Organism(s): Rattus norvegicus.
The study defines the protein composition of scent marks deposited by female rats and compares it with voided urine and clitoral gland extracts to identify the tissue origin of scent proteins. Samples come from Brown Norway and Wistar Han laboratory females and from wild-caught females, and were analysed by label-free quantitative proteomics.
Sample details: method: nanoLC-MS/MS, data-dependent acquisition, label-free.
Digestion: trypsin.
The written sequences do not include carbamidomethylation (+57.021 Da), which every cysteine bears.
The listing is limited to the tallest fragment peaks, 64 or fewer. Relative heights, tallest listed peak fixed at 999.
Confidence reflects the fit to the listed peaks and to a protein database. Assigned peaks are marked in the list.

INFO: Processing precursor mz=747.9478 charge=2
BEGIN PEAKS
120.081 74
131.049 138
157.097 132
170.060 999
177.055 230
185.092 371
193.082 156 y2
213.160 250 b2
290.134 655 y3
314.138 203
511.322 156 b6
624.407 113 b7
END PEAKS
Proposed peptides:
  IVVAGALLQAAVVPSS - 0.90
PTMs: none; Formula: C68H119N17O20; Calculated monoisotopic mass: 1493.8817 Da; Precursor mass error: -0.5 ppm; Cleavages seen: 5 of 15; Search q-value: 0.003; Source protein: Deoxyribonuclease-1 (Dnase1, P21704); Location: 236-251; Taxon: Rattus norvegicus; Termini: one end was not made by the enzyme; Residues whose order the peaks leave open: I1-V2, V3-A6, L8-V13